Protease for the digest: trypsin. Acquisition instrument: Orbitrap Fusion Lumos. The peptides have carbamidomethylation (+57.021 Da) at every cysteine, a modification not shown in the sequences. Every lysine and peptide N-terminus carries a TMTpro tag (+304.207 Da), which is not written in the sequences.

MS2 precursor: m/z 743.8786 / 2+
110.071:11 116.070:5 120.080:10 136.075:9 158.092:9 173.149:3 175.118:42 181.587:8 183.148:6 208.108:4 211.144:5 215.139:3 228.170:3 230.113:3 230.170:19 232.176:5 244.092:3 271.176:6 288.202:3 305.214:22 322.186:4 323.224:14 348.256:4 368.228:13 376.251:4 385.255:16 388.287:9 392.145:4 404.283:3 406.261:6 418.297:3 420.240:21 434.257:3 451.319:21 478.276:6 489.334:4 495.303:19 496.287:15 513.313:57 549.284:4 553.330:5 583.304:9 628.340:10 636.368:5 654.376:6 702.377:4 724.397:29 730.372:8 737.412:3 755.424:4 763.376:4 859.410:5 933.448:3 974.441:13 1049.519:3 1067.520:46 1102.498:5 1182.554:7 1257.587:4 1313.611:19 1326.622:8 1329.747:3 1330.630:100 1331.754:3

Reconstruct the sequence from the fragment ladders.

Converting the precursor at m/z 743.8786 (2+) to neutral mass gives 1485.743 Da.

Here is the y series, read from the C-terminus and starting from water plus a proton (19.018):
y1 175.118: +156.100 = R
y2 288.202: +113.084 = L/I
y3 385.255: +97.053 = P
y4 513.313: +128.058 = Q
y5 628.340: +115.027 = D
y 1067.520: +439.180 = a gap, left open
From the end of the y ladder to the whole peptide (MH+): 419.23 = D with the terminal +304.21

The b series goes from the N-terminus, and its starting value is a proton (1.007):
b1 420.240: +419.233 = D with the terminal +304.21
b2 583.304: +163.064 = Y
b3 730.372: +147.068 = F
b4 859.410: +129.038 = E
b5 974.441: +115.031 = D
b6 1102.498: +128.057 = Q
MH+ less water exceeds the last b ion by 366.24, corresponding to a gap, left open

DYFEDQPLR is the matched peptide, and its calculated mass is 1485.742 Da. Note that the steps do not separate L from I.

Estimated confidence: high, 99%
Ion assignments:
120.080 → imm. F
136.075 → imm. Y
158.092 → y_1-NH3+
175.118 → y_1+
183.148 → internal PL-CO
211.144 → internal PL
244.092 → internal DQ
271.176 → y_2-NH3+
288.202 → y_2+
305.214 → cleaved tag
368.228 → y_3-NH3+
385.255 → y_3+
392.145 → internal FED
420.240 → b_1+
495.303 → y_4-H2O+
496.287 → y_4-NH3+
513.313 → y_4+
583.304 → b_2+
628.340 → y_5+
702.377 → a_3+
730.372 → b_3+
859.410 → b_4+
974.441 → b_5+
1067.520 → y_8+
1102.498 → b_6+